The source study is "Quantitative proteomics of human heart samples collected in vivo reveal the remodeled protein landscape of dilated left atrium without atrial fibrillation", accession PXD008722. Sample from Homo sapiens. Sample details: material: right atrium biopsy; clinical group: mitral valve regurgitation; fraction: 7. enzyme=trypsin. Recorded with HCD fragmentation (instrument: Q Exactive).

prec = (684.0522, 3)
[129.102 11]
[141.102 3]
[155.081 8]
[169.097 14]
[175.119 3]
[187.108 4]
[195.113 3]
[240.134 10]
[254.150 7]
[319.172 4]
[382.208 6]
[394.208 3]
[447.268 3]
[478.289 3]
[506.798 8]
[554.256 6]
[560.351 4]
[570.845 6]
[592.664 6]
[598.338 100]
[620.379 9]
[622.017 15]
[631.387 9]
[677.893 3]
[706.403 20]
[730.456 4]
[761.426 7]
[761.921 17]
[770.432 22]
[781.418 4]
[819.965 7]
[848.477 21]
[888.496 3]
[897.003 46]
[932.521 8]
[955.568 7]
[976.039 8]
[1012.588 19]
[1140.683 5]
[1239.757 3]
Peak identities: 155.081 -> PG internal | 169.097 -> b2-H2O | 175.119 -> y1 | 187.108 -> b2 | 240.134 -> b3-H2O | 254.150 -> PGV internal | 319.172 -> y3 | 382.208 -> PGVQ internal | 394.208 -> b5-H2O | 447.268 -> y4 | 478.289 -> y9++ | 506.798 -> y10++ | 554.256 -> PGVQGD internal | 560.351 -> y5 | 570.845 -> y11++ | 598.338 -> y18+++ | 620.379 -> y12++ | 622.017 -> y19+++ | 631.387 -> y6 | 677.893 -> y13++ | 706.403 -> y14++ | 730.456 -> y7 | 761.426 -> y15-H2O++ | 761.921 -> y15-NH3++ | 770.432 -> y15++ | 819.965 -> y16++ | 848.477 -> y17++ | 888.496 -> y18-NH3++ | 897.003 -> y18++ | 932.521 -> y19++ | 955.568 -> y9 | 976.039 -> y20++ | 1012.588 -> y10 | 1140.683 -> y11 | 1239.757 -> y12
Top hit: VSAPGVQGDVKGPQVALKGSR [0.99]
PTMs: none; Formula: C88H152N28O28; Matched intensity: 94%; Protein's organism: Homo sapiens